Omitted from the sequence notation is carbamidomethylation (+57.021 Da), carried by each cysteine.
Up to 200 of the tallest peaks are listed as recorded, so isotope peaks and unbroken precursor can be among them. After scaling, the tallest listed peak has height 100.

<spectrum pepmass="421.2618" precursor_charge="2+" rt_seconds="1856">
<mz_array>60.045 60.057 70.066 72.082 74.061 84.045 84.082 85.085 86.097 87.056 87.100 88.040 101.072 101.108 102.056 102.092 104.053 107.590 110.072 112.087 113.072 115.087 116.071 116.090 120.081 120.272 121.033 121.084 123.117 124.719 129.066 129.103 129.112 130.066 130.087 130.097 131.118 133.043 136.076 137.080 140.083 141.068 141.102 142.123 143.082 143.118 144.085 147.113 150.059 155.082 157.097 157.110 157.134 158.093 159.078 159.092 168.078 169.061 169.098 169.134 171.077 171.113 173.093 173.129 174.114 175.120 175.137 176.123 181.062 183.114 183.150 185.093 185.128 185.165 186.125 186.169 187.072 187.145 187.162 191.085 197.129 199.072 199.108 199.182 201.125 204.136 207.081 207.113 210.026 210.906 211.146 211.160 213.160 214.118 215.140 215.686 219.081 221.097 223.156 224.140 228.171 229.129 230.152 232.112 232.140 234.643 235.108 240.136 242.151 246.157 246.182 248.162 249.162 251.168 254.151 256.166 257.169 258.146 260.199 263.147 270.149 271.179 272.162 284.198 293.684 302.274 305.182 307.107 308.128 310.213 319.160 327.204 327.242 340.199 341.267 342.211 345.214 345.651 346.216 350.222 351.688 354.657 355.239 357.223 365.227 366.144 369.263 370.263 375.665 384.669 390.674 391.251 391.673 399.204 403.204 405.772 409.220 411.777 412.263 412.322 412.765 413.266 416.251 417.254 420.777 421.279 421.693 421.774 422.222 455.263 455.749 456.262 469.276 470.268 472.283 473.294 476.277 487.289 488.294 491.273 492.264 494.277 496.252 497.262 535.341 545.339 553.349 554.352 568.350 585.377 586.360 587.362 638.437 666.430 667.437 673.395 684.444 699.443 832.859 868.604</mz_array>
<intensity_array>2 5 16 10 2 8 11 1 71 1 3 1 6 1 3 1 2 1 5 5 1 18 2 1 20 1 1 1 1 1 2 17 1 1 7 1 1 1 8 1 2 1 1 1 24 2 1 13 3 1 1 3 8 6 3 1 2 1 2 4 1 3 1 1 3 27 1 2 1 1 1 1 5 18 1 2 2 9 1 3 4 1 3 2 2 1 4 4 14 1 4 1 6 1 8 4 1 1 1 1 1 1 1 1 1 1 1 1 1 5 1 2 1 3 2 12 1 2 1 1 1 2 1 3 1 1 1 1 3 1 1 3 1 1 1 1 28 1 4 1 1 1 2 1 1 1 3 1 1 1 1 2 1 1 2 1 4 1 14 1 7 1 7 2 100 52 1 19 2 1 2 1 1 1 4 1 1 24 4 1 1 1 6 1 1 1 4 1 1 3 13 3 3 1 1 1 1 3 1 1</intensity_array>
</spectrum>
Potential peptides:
1. AALVAAPTK (99%)
Chemical formula: C38H68N10O11; Monoisotopic mass: 840.5069 Da; Precursor mass error: +2.5 ppm; Intensity explained: 41%; Protein: Peroxisomal membrane protein PEX14 (Esi_0023_0117, D8LIY3); Residues: 64-72; Taxon: Ectocarpus siliculosus
Fragment annotation:
mz,ion
86.10,imm. L/I
345.21,y3
487.29,y5
143.08,b2
115.09,a2
185.17,int. LV-CO
129.10,y1-H2O
70.07,imm. P
586.36,y6
147.11,y1
256.17,b3
84.08,imm. K-NH3
72.08,imm. V
157.13,int. AL-CO
130.09,y1-NH3
416.25,y4
213.16,int. LV
185.13,int. AL
488.29,y5 13C
346.22,y3 13C
327.20,y3-H2O
171.11,int. VA
199.11,int. PT
699.44,y7
87.10,imm. L/I 13C
284.20,int. ALV
587.36,y6 13C
74.06,imm. T
248.16,y2
143.12,int. VA-CO
417.25,y4 13C
169.10,int. AP
186.17,int. LV-CO 13C
355.24,b4
327.24,a4
242.15,int. VAA
240.14,int. AAP
141.10,int. AP-CO
257.17,b3 13C
228.17,a3
144.09,b2 13C
230.15,y2-H2O
293.68,y6(2+)
350.22,y7(2+)
568.35,y6-H2O
469.28,y5-H2O
101.11,imm. K
85.09,imm. K-NH3 13C
116.09,a2 13C

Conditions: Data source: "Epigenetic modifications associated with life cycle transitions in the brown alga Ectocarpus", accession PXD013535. Sample organism: Ectocarpus siliculosus. Experimental condition: strain: Ec32; material: histones from isolated nuclei; extract: acid-extracted histones, SDS-PAGE gel band, protease digest. Digested with trypsin. Fragment spectra were generated by HCD and measured on Q Exactive HF-X.